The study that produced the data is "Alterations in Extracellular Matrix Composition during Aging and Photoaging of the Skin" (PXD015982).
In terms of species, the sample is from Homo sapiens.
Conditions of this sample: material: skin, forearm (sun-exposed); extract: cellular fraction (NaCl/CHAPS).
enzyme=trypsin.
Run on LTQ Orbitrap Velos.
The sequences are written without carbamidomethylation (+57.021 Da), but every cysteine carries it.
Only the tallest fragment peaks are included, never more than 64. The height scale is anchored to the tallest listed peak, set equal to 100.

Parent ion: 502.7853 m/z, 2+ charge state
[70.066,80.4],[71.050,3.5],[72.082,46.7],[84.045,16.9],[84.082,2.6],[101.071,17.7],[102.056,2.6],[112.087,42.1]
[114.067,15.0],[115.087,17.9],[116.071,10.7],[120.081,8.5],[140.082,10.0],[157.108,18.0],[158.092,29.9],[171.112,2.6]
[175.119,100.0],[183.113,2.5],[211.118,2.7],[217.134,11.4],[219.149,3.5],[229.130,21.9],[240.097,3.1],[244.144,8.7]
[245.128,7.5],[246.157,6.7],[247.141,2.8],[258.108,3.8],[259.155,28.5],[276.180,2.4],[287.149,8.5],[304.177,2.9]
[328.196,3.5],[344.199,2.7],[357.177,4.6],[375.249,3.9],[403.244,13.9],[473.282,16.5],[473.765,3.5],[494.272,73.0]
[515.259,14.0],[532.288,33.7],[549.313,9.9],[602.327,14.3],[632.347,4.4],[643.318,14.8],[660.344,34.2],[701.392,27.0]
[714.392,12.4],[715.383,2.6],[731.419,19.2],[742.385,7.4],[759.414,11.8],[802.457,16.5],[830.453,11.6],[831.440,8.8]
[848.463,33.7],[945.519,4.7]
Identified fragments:
imm. V 72.08
imm. E-H2O 84.05
imm. Q 101.07
imm. E 102.06
imm. R-NH3 112.09
imm. F 120.08
y1-H2O 157.11
y1-NH3 158.09
int(VA) 171.11
y1 175.12
y2-NH3 229.13
int(EQ-H2O) 240.10
y2 246.16
int(EQ) 258.11
a2 276.18
b2-NH3 287.15
b2 304.18
y3-NH3 328.20
int(VEQ) 357.18
a3 375.25
b3 403.24
y4 473.28
precursor-NH3 2+ 494.27
b4-NH3 515.26
b4 532.29
y5 602.33
a5 632.35
b5-NH3 643.32
b5 660.34
y6 701.39
a6 731.42
b6-NH3 742.39
b6 759.41
a7 802.46
b7 830.45
y7-NH3 831.44
y7 848.46
Candidate: RFVEQVAR
Estimated confidence: 99%
Modified residues: none
Formula: C44H73N15O12
Theoretical neutral mass: 1003.5563 Da
Backbone bonds with an ion: 7 of 7
From protein: Collagen alpha-2(VI) chain (COL6A2, P12110)
Taxon: Homo sapiens
Neutral mass: 1003.556 Da
Residues the ladder does not order: none